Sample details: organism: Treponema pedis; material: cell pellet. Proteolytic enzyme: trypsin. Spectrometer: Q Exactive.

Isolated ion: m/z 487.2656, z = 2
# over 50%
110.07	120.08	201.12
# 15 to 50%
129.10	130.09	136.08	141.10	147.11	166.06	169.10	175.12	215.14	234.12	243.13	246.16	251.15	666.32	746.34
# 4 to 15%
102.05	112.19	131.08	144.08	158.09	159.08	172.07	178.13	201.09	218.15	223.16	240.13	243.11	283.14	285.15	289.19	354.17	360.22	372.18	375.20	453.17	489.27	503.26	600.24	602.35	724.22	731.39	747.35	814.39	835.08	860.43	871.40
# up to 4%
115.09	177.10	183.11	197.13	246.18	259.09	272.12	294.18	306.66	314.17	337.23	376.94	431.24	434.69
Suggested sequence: IEELEAAAK
Match confidence: firm
Mods: none | Formula: C42H72N10O16 | Mass error: +4.0 ppm | Matched intensity: 33% | Cleavages seen: 8 of 8 | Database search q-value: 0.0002 | Observed mass: 972.517 Da
Peak annotations: E immonium 102.05; y1-H2O 129.10; y1-NH3 130.09; y1 147.11; y2-NH3 201.12; a2 215.14; y2 218.15; b2 243.13; int. EAA 272.12; y3 289.19; int. LEA 314.17; b3-H2O 354.17; y4 360.22; b3 372.18; y5 489.27; y6 602.35; y7 731.39; y8 860.43